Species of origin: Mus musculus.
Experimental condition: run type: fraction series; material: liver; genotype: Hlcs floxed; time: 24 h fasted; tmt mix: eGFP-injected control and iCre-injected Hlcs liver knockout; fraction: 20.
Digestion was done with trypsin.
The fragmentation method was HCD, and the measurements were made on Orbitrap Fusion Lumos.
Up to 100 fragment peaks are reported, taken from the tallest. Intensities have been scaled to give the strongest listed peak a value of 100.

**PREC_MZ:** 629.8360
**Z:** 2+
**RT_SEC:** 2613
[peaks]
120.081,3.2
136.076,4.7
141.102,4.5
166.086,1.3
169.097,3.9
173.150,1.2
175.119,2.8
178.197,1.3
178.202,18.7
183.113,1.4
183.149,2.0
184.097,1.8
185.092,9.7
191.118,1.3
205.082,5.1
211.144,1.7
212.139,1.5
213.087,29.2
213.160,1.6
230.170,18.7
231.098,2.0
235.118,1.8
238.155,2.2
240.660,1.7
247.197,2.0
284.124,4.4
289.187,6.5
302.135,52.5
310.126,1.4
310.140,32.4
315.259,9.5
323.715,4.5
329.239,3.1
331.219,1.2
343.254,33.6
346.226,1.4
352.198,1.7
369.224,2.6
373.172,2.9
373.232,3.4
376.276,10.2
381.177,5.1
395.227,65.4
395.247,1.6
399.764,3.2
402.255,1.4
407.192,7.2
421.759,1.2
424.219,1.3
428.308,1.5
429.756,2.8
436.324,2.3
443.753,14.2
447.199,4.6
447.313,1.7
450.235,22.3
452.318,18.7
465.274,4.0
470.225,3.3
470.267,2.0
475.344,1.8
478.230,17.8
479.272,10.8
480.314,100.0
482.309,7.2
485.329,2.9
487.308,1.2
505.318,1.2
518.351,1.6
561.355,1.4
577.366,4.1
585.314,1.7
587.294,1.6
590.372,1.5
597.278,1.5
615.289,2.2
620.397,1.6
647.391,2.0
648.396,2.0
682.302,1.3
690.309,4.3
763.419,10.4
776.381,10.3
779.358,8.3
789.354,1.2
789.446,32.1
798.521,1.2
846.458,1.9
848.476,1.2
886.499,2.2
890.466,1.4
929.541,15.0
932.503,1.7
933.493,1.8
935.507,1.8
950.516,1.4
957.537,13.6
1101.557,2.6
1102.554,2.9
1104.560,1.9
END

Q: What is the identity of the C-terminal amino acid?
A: It is alanine (A).

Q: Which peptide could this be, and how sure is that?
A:
1) (tmt)-LHPPDPAPDA, 0.99

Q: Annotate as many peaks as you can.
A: 141.102 [internal PA-CO], 169.097 [internal PA], 185.092 [internal PD-CO], 205.082 [y2], 213.087 [internal PD], 230.170 [tag ion], 235.118 [internal HP], 284.124 [y3-H2O], 302.135 [y3], 310.140 [internal PPD], 315.259 [a1], 343.254 [b1], 373.172 [y4], 381.177 [internal PDPA], 395.227 [b5^2], 407.192 [internal PPDP], 443.753 [b6^2], 447.199 [internal HPPD], 452.318 [a2], 470.225 [y5], 470.267 [b7-H2O^2], 478.230 [internal PPDPA], 479.272 [b7^2], 480.314 [b2], 577.366 [b3], 585.314 [b9^2], 682.302 [y7], 779.358 [y8], 789.446 [b5], 886.499 [b6], 929.541 [a7], 957.537 [b7]